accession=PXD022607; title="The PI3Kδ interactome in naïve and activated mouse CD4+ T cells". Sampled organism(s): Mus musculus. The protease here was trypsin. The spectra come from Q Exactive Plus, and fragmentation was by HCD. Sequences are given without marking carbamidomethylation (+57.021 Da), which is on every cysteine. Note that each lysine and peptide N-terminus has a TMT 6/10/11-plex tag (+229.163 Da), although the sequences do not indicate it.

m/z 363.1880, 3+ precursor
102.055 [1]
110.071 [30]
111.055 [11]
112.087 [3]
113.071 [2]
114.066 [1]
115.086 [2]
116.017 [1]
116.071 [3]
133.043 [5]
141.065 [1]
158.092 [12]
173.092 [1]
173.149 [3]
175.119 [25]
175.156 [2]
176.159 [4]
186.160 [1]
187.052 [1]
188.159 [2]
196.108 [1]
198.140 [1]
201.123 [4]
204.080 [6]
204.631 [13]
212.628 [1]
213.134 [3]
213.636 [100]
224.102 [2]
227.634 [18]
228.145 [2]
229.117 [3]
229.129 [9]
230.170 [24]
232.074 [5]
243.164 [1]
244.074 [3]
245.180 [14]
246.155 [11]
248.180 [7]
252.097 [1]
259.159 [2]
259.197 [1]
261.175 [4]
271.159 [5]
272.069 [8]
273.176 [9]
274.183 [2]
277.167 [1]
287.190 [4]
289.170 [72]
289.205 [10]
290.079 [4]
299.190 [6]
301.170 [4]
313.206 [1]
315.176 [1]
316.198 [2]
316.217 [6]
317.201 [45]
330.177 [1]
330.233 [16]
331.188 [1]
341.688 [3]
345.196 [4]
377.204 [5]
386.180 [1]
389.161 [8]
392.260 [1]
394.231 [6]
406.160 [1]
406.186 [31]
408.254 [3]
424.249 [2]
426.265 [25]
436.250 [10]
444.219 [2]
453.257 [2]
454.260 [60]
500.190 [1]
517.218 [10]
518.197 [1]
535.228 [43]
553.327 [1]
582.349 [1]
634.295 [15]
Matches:
  SHVECAR: 0.99
PTMs: only the fixed ones | Share of listed intensity explained: 56% | Bonds covered: 6 of 6 | Species: Mus musculus | Neutral mass: 1086.542 Da
Labelled peaks: 175.12 -> y1, 246.16 -> y2, 406.19 -> y3, 535.23 -> y4, 634.30 -> y5, 386.18 -> y6++, 317.20 -> b1, 454.26 -> b2, 227.63 -> b2++, 553.33 -> b3, 277.17 -> b3++, 341.69 -> b4++, 158.09 -> y1-NH3, 228.15 -> y2-H2O, 229.13 -> y2-NH3, 389.16 -> y3-NH3, 517.22 -> y4-H2O, 518.20 -> y4-NH3, 436.25 -> b2-H2O, 289.21 -> a1, 426.27 -> a2, 201.12 -> VE-CO internal, 204.08 -> CA-CO internal, 229.12 -> VE internal, 232.07 -> CA internal, 272.07 -> EC-H2O internal, 290.08 -> EC internal, 102.06 -> imm. E, 110.07 -> imm. H, 112.09 -> imm. R-NH3, 133.04 -> imm. C(cam), 230.17 -> tag ion